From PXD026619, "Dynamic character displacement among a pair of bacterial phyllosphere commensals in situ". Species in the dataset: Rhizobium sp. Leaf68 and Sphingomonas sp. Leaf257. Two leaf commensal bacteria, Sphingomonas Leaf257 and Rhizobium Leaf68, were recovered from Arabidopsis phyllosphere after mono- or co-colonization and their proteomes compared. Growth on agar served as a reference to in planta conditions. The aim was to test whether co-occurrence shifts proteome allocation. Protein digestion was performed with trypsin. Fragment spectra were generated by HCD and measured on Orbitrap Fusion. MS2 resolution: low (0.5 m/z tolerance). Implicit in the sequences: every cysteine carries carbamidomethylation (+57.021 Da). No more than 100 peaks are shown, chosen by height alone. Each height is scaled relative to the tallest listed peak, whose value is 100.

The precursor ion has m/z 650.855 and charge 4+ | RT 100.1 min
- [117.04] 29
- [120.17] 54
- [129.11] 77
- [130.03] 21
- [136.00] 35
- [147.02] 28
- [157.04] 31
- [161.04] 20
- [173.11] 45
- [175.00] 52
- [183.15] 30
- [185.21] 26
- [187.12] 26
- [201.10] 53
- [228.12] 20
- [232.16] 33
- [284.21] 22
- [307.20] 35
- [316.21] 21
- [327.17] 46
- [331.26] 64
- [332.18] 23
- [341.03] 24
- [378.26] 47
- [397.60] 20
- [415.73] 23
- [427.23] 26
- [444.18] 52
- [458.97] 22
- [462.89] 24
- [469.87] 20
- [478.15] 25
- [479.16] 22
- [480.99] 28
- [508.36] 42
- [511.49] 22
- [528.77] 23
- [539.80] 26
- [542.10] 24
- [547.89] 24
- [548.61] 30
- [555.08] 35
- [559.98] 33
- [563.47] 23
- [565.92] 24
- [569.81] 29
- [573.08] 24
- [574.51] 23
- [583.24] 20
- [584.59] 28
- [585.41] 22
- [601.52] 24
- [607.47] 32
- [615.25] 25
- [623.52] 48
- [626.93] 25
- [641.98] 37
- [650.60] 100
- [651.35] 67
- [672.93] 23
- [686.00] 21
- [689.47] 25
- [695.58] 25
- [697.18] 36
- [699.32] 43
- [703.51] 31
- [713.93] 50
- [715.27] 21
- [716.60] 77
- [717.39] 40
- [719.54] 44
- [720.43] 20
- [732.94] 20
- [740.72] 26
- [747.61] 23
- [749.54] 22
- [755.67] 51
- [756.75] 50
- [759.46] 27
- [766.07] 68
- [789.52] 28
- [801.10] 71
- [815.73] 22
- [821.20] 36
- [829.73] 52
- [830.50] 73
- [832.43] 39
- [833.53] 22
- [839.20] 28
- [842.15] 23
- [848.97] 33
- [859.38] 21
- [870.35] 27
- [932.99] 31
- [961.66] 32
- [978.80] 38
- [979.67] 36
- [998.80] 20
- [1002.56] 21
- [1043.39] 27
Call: LSDEAKANLQVSVDAVKELLVACK [high, 99%]
Mods: only the fixed ones; Elemental formula: C112H194N30O38S; Calculated mass: 2599.3891 Da; Matched intensity: 17%; Source protein: Malate dehydrogenase (mdh, A0A7Y7QVV7)
Fragment ions:
147.02: y1
173.11: a2
201.10: b2
307.20: y2
316.21: b3
378.26: y3
672.93: y12(2+)
703.51: y6
715.27: b7
716.60: y13(2+)
766.07: y14(2+)
821.20: b16(2+)
832.43: y7
833.53: y7+i
1043.39: y19(2+)